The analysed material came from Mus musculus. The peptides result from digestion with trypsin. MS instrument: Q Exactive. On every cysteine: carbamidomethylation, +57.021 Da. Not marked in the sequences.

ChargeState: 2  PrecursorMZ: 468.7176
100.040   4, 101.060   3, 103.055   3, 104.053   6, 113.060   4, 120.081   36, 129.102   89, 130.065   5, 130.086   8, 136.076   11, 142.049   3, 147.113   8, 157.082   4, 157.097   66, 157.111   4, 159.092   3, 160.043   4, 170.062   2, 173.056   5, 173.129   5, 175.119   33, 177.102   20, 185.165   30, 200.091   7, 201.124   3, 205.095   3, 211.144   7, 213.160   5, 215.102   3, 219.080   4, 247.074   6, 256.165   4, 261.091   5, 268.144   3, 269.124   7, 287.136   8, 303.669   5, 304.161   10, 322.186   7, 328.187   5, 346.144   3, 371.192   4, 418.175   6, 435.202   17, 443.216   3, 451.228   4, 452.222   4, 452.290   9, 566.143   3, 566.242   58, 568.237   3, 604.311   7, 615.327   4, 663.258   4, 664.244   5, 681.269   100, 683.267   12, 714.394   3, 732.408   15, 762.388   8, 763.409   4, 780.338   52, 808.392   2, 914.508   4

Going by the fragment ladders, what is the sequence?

With a charge of 2+, the precursor at m/z 468.7176 amounts to 935.421 Da as a neutral molecule.

Take water plus a proton (19.018) as the start and read the y series from the C-terminus:
y1 175.119: +156.101 = R
y2 304.161: +129.042 = E
y3 435.202: +131.041 = M
y4 566.242: +131.040 = M
y5 681.269: +115.027 = D
y6 780.338: +99.069 = V
The gap from the last y ion to the whole peptide (MH+) is 156.09, which corresponds to a gap (could be R, or G + V, in either order)

For the b series, read from the N-terminus and start from a proton (1.007):
b? 157.097: +156.090 = a gap (could be R, or G + V, in either order)
b? 256.165: +99.068 = V
b? 371.192: +115.027 = D

Result: <156.090>VDMMER, incomplete where a mass is shown.

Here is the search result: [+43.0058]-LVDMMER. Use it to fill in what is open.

The gap of 156.090 is [+43.0058]-L, calculated 156.090.
Calculated mass 935.420 Da; observed 935.421 Da.

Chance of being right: 0.90
Peaks accounted for: [(175.119, "y1"), (304.161, "y2"), (435.202, "y3"), (566.242, "y4"), (681.269, "y5"), (780.338, "y6"), (157.097, "b1"), (256.165, "b2"), (371.192, "b3"), (287.136, "y2-NH3"), (418.175, "y3-NH3"), (663.258, "y5-H2O"), (664.244, "y5-NH3"), (129.102, "a1"), (215.102, "internal-VD"), (219.080, "internal-DM-CO"), (247.074, "internal-DM"), (261.091, "internal-ME"), (346.144, "internal-VDM"), (104.053, "immonium M")]